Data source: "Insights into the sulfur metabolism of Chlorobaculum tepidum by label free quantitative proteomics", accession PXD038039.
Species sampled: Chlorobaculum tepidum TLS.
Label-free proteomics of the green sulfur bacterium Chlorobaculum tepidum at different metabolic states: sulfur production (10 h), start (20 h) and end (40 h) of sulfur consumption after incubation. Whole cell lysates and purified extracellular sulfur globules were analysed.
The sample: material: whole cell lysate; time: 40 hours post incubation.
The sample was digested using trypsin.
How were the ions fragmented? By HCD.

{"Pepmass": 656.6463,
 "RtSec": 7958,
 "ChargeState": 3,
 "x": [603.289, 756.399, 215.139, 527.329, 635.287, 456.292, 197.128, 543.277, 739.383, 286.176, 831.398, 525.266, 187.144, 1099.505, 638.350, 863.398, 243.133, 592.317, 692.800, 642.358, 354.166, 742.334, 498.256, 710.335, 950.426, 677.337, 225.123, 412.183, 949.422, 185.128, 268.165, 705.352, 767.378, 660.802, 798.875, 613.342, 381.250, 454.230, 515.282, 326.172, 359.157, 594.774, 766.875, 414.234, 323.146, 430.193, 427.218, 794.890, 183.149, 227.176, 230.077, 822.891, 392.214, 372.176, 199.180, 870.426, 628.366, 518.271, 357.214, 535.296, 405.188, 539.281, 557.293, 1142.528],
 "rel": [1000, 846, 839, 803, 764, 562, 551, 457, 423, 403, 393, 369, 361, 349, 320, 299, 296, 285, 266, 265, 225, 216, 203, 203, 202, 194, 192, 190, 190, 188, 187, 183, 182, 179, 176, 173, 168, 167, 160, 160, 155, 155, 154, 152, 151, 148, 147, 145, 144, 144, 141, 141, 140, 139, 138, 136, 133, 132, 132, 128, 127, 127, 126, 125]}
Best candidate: EIELVDPVENMGAQM[Oxidation]VR with a sodium ion in place of a proton (+21.982 Da) (unlocalised)
Match confidence: 40%
Also possible: n/a
Measured neutral mass: 1966.917 Da
Fragment ions: 215.139: a2 | 225.123: b2-H2O | 243.133: b2 | 354.166: b3-H2O | 372.176: b3 | 603.289: y5-NH3 | 613.342: y6-CH4SO | 635.287: y11^2+ | 660.802: y12-CH4SO^2+ | 677.337: y6 | 692.800: y12^2+ | 710.335: y13-CH4SO^2+ | 742.334: y13^2+ | 766.875: y14-CH4SO^2+ | 767.378: y14-CH4SO^2+ isotope | 798.875: y14^2+ | 831.398: y15-CH4SO^2+ | 863.398: y15^2+ | 1142.528: b10-H2O